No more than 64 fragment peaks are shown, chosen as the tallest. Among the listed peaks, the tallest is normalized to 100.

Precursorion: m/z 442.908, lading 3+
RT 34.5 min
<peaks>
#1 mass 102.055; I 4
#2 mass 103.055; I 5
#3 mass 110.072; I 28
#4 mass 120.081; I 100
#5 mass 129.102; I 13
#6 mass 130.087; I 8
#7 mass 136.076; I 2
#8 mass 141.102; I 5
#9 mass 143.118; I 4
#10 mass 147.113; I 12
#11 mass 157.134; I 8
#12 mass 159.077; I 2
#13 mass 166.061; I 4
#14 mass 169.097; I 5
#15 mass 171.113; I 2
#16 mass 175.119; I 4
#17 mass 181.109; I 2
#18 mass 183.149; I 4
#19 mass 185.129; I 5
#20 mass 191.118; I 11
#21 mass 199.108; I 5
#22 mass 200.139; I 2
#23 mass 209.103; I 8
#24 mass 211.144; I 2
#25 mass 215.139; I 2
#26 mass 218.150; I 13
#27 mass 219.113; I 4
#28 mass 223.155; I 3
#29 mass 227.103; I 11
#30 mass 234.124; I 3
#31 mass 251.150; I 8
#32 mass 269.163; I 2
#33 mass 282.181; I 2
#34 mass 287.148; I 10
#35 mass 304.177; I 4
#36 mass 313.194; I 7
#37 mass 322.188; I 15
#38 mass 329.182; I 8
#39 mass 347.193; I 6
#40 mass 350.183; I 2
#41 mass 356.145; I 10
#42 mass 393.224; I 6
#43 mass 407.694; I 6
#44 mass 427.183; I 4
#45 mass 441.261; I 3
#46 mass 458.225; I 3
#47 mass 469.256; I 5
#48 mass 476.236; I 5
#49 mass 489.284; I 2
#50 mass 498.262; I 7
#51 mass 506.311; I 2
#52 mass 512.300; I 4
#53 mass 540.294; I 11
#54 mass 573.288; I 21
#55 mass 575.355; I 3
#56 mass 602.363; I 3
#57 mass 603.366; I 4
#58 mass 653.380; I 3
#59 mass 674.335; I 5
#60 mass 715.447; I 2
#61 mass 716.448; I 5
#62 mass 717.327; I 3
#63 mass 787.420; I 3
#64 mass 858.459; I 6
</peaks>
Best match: FALHAITPEEAK
Probability correct: 99%
Not ruled out: n/a
Modified residues: none
Calculated monoisotopic mass: 1325.6980 Da
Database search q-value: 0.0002
Order not shown by the fragments: F1-A2
Assigned peaks:
102.06,imm. E
110.07,imm. H
120.08,imm. F
129.10,y1-H2O
130.09,y1-NH3
147.11,y1
157.13,AL-CO internal
171.11,TP-CO internal
181.11,HA-CO internal
185.13,AL internal
191.12,a2
199.11,TP internal
200.14,y2-H2O
209.10,HA internal
215.14,IT internal
218.15,y2
219.11,b2
223.16,LH-CO internal
227.10,PE internal
251.15,LH internal
287.15,y5 2+
322.19,ALH internal
329.18,y3-H2O
347.19,y3
356.15,PEE internal
393.22,ALHA internal
427.18,PEEA internal
441.26,a4
458.23,y4-H2O
469.26,b4
476.24,y4
498.26,y9 2+
512.30,a5
540.29,b5
573.29,y5
653.38,b6
674.34,y6
787.42,y7
858.46,y8

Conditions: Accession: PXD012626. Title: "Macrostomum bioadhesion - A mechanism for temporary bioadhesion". Sample source (organism): Macrostomum lignano. Digestion: trypsin. These are HCD spectra acquired on Q Exactive.